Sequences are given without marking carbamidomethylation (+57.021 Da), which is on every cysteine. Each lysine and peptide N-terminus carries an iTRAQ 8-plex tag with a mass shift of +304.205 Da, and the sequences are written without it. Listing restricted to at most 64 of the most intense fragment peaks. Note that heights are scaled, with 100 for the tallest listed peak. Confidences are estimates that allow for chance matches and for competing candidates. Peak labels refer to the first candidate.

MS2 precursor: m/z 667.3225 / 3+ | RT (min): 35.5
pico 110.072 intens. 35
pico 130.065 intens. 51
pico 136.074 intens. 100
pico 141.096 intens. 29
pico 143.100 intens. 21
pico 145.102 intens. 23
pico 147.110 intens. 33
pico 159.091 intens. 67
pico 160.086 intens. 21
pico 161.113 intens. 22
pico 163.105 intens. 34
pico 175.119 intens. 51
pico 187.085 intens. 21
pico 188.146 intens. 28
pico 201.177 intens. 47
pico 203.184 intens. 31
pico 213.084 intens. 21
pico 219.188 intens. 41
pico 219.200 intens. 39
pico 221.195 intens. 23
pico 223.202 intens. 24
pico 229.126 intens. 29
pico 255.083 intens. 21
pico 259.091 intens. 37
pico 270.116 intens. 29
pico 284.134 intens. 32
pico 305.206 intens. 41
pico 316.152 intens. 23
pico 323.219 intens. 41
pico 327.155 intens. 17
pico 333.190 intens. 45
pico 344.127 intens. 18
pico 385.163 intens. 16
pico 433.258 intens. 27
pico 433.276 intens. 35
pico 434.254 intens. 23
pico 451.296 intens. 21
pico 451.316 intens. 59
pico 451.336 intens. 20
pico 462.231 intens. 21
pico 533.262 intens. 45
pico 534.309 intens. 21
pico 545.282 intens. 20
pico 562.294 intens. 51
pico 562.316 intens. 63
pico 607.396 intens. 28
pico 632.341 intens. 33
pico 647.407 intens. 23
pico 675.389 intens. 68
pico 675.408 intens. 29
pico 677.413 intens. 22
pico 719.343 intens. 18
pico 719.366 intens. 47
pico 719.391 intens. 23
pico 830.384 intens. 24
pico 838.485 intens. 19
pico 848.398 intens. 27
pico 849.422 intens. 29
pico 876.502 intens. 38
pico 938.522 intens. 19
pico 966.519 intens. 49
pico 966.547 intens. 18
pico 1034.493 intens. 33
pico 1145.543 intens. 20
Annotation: {"136.07": "imm. Y", "159.09": "imm. W", "175.12": "y1", "229.13": "y2-NH3", "316.15": "int ESV", "333.19": "y3", "433.28": "b1", "462.23": "y4", "533.26": "y5", "534.31": "a2", "545.28": "b2-NH3", "562.32": "b2", "632.34": "y6", "647.41": "a3", "675.39": "b3", "719.37": "y7", "830.38": "y8-H2O", "848.40": "y8", "938.52": "a5", "966.52": "b5", "1034.49": "y9", "1145.54": "y10-NH3"}
Candidate: QELYQWESVAESAR, 0.99
Mods: only the fixed ones
Chemical formula: C81[13C]7H134N23[15N]O29
Calculated mass: 1998.9954 Da
Error: -24.8 ppm
Backbone bonds with an ion: 11 of 13
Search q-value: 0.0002
Neutral mass: 1998.946 Da
Order not shown by the fragments: Y4-Q5, S12-A13

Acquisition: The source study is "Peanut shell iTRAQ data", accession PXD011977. The sample under study is from Arachis hypogaea. The protein sample was treated with trypsin for digestion. MS/MS acquired on TripleTOF 5600.